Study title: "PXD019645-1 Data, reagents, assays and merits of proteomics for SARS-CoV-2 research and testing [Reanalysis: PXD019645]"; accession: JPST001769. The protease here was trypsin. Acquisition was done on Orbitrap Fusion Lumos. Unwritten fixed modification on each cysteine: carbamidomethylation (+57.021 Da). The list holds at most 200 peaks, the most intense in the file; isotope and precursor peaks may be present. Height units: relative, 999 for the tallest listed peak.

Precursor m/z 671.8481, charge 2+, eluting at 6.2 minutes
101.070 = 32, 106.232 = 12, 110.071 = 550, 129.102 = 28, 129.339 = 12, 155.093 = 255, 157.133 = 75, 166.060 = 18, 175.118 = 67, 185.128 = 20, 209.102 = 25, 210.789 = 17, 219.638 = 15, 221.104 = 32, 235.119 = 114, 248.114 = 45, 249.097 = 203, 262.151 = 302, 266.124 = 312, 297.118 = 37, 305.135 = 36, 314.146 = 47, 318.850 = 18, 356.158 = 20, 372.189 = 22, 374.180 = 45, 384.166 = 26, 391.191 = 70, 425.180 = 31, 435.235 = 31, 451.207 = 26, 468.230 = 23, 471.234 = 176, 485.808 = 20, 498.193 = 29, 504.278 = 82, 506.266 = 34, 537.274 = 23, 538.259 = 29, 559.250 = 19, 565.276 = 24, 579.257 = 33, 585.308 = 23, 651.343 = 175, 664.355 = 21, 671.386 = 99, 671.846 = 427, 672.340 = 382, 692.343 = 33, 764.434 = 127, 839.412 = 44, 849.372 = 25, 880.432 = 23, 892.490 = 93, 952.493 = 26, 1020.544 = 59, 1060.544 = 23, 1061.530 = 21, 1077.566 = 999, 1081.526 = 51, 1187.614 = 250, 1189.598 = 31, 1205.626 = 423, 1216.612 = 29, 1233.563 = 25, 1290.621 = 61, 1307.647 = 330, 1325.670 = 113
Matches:
- HQGQQLFIESR (prob. 0.99)
Theoretical neutral mass: 1341.6789 Da | Precursor error: +2.0 ppm | Cleavages seen: 10 of 10 | Neutral mass: 1341.682 Da | Order not shown by the fragments: none
Fragment ions:
175.118: y1
262.151: y2
391.191: y3
504.278: y4
651.343: y5
764.434: y6
892.490: y7
1020.544: y8
1077.566: y9
1205.626: y10
266.124: b2
451.207: b4
579.257: b5
692.343: b6
839.412: b7
952.493: b8
1081.526: b9
1060.544: y9-NH3
1187.614: y10-H2O
248.114: b2-H2O
249.097: b2-NH3
305.135: b3-H2O
468.230: b8-NH3++
664.355: a6
671.846: precursor++
314.146: internal QGQ
101.070: immonium Q
110.071: immonium H